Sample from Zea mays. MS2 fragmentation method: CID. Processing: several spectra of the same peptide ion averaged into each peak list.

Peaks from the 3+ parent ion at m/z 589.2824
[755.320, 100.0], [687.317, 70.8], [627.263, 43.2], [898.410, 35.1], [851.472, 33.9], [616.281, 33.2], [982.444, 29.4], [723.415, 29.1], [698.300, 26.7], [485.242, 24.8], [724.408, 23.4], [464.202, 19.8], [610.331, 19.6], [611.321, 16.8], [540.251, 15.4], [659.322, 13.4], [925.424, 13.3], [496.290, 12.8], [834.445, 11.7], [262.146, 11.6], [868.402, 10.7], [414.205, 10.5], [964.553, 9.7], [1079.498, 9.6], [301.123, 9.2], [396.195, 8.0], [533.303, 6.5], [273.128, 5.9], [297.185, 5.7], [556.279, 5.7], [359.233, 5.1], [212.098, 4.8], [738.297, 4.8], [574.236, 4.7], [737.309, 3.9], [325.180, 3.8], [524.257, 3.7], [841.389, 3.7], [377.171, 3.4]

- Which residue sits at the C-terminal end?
  Arginine, written R.

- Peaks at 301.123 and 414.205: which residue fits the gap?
  Between the peaks lies a gap of 113.082, matching leucine or isoleucine (L/I), for which the residue mass is 113.084.

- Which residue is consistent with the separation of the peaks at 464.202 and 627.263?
  The gap amounts to 163.061; the matching residue is tyrosine (Y) at residue mass 163.063.

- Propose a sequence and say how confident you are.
  HYLAMAPGGLGAYSDSR (confidence 0.99)

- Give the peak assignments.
  212.098 is int(PGG), 262.146 is y2, 273.128 is a2, 301.123 is b2, 325.180 is int(PGGL), 377.171 is y3, 396.195 is b3-H2O, 414.205 is b3, 464.202 is y4, 485.242 is b4, 540.251 is y11++, 616.281 is b5, 627.263 is y5, 659.322 is a6, 687.317 is b6, 698.300 is y6, 737.309 is y7-H2O, 738.297 is y7-NH3, 755.320 is y7, 841.389 is b8, 868.402 is y8, 898.410 is b9, 925.424 is y9, 982.444 is y10, 1079.498 is y11

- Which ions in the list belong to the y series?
  y2, y3, y4, y5, y6, y7, y8, y9, y10 and y11.

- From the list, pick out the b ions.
  b2, b3, b4, b5, b6, b8 and b9.